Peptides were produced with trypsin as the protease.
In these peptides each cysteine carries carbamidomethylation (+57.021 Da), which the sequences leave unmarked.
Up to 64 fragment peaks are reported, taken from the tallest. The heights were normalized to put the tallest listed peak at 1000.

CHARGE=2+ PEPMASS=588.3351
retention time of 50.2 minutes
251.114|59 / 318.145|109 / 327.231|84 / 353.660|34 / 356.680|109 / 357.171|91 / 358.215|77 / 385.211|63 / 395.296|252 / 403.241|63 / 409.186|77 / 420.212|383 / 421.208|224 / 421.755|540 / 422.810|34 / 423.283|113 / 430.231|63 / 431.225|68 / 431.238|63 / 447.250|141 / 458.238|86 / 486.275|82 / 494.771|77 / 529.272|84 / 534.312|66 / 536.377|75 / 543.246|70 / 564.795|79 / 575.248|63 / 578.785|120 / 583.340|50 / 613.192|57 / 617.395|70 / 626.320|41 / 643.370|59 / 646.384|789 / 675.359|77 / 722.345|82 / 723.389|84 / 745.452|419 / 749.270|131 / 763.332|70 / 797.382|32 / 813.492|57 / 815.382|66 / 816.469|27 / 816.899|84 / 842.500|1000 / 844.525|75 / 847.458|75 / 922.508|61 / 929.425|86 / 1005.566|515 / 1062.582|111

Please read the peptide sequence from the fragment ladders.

Neutral precursor mass: 1174.656 Da, from m/z 588.3351 at charge 2+.

y ions, from the C-terminus, starting at water plus a proton (19.018):
y? 420.212: +401.194 = a gap (residues unknown)
y? 646.384: +226.172 = a mass that would fit L/I + L/I
y? 745.452: +99.068 = V
y? 842.500: +97.048 = P
y? 1005.566: +163.066 = Y
y? 1062.582: +57.016 = G
Subtract the last y ion from the whole peptide (MH+): 113.08 = L/I

From the N-terminus, the b series, with one proton (1.007) as its origin:
b? 431.225: +430.218 = a gap (residues unknown)
b? 643.370: +212.145 = possibly L/I + V

The complement of y 646.384 lies 113.08 from b 643.370: L/I
The complement of y 420.212 lies 113.09 from b 643.370: L/I

Sequence with mass gaps: LGYPVLL(401.194 Da). L = Leu or Ile.

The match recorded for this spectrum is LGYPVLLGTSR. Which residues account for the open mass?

Gap 401.194 -> GTSR (401.202)
Peptide mass: 1174.671 Da (calculated).

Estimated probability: 99%
Peak assignments: 420.212 -> y4 | 646.384 -> y6 +LL | 745.452 -> y7 +V | 842.500 -> y8 +P | 421.755 -> y8++ | 1005.566 -> y9 +Y | 1062.582 -> y10 +G | 431.225 -> b4 | 643.370 -> b6 +VL | 494.771 -> y9-NH3++ | 318.145 -> int. GYP